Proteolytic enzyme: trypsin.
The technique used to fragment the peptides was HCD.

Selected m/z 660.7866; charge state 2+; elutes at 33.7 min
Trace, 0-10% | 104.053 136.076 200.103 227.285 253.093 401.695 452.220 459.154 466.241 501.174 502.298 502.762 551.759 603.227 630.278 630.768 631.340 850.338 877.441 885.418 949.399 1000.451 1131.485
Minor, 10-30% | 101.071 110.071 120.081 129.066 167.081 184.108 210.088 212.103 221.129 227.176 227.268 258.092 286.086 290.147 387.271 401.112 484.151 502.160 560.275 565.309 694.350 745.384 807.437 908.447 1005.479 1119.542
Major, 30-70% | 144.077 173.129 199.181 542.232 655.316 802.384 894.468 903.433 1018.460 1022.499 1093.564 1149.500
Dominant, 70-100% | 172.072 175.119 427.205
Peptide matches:
  (carb)-QMDTFIDHDR: 0.65
Peak annotations:
b1: 172.07
y3: 427.21
y1: 175.12
y5: 655.32
y4: 542.23
y7: 903.43
y6: 802.38
y9: 1149.50
y8: 1018.46
a1: 144.08
immonium Q: 101.07
b2-NH3: 286.09
b3-NH3: 401.11
immonium F: 120.08
b4-NH3: 502.16
y2: 290.15
immonium H: 110.07
y8-H2O: 1000.45
DH internal: 253.09
y6++: 401.70
y7++: 452.22
y9-H2O: 1131.49
immonium M: 104.05
y7-H2O: 885.42
b4-H2O: 501.17